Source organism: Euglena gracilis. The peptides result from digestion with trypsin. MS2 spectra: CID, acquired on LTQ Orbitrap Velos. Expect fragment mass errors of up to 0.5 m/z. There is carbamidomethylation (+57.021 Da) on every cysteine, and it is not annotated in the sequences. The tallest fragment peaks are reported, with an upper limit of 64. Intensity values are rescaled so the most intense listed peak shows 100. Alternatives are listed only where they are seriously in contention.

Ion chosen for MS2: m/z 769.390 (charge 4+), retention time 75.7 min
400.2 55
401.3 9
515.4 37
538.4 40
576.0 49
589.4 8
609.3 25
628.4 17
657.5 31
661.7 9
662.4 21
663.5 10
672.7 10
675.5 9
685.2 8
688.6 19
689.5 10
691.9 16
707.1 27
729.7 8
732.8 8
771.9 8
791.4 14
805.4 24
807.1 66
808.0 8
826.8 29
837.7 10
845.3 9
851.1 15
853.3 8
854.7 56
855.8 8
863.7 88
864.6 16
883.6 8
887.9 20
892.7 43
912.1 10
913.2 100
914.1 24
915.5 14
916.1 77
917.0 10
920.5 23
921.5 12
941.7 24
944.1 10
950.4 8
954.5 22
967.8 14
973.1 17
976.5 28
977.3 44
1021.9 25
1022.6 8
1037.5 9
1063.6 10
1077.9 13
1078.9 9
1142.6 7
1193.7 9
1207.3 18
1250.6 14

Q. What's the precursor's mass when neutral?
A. By the relation M = (m/z − 1.00728) × 4, M is 3073.531 Da.

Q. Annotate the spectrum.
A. 400.2 -> y4 | 515.4 -> y5 +D | 662.4 -> y6 +F | 791.4 -> y7 +E | 920.5 -> y8 +E | 1193.7 -> y10 +CL | 1250.6 -> y11 +G | 657.5 -> b14(2+) | 707.1 -> b15(2+) +V | 771.9 -> b16(2+) +E | 807.1 -> b17(2+) +A | 538.4 -> b17(3+) | 863.7 -> b18(2+) +L | 576.0 -> b18(3+) | 913.2 -> b19(2+) +V | 609.3 -> b19(3+) | 941.7 -> b20(2+) +G | 1021.9 -> b21(2+) +C | 1142.6 -> b23(2+) +LE | 1207.3 -> b24(2+) +E | 805.4 -> b24(3+) | 892.7 -> b26(3+) +FD | 944.1 -> b28(3+) +PG | 977.3 -> b29(3+) +V | 675.5 -> y12(2+) or b21-H2O(3+) | 401.3 -> y4 13C | 663.5 -> y6 13C | 921.5 -> y8 13C

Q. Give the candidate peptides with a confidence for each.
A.
1. HSPALAHAVVDSGAVEALVGCLEEFDPGVK, probability 0.99